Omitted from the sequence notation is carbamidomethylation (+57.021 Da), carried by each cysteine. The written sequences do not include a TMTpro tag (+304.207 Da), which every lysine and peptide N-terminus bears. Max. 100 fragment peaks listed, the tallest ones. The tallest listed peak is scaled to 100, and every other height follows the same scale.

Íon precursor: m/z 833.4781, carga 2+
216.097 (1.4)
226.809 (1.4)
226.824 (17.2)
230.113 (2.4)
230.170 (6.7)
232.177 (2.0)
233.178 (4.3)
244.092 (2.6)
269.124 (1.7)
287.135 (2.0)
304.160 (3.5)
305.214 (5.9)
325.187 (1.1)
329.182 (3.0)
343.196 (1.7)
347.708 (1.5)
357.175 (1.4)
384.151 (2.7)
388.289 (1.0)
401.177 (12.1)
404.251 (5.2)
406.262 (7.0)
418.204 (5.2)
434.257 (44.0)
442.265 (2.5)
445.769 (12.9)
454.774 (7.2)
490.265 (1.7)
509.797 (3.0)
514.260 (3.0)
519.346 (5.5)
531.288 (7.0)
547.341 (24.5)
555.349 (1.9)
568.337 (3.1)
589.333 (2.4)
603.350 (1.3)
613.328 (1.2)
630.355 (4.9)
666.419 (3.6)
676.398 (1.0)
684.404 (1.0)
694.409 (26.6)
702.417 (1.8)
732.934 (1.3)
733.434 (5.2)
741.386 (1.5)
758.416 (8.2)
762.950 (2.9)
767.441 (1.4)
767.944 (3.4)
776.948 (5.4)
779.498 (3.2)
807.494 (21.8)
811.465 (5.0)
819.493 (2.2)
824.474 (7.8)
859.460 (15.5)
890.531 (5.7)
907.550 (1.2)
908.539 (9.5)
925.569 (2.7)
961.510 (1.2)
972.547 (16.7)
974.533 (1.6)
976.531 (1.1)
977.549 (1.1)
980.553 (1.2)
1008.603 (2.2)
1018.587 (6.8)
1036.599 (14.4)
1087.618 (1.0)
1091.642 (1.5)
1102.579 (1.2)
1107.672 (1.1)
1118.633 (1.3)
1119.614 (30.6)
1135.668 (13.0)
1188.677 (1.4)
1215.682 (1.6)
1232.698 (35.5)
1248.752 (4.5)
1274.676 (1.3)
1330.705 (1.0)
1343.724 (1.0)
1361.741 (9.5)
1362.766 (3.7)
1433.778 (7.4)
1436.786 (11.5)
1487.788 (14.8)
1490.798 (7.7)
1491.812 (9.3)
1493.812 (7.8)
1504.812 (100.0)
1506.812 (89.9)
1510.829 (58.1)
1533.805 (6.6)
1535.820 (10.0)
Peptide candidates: {"EIFLTQVINER": 0.99}
Formula: C69[13C]7H125N17[15N]2O22 | Calculated mass: 1664.9422 Da | Backbone bonds with an ion: 9 of 10 | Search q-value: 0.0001
Annotation: 216.097 = internal NE-CO, 230.113 = internal TQ, 244.092 = internal NE, 287.135 = y2-NH3, 304.160 = y2, 305.214 = tag ion, 325.187 = internal LTQ-H2O, 329.182 = internal TQV, 343.196 = internal LTQ, 357.175 = internal INE, 401.177 = y3-NH3, 406.262 = a1, 418.204 = y3, 434.257 = b1, 442.265 = internal LTQV, 490.265 = internal FLTQ, 514.260 = y4-NH3, 519.346 = a2, 531.288 = y4, 547.341 = b2, 613.328 = y5-NH3, 630.355 = y5, 666.419 = a3, 676.398 = b3-H2O, 694.409 = b3, 741.386 = y6-NH3, 758.416 = y6, 779.498 = a4, 807.494 = b4, 824.474 = precursor-H2O++, 859.460 = y7, 890.531 = b5-H2O, 908.539 = b5, 972.547 = y8, 1008.603 = a6, 1018.587 = b6-H2O, 1036.599 = b6, 1102.579 = y9-NH3, 1107.672 = a7, 1118.633 = b7-NH3, 1119.614 = y9, 1135.668 = b7, 1215.682 = y10-NH3, 1232.698 = y10, 1248.752 = b8

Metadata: In terms of species, the sample is from Bdellovibrio bacteriovorus HD100. The enzyme used for digestion was trypsin. The instrument in this experiment was Orbitrap Fusion Lumos.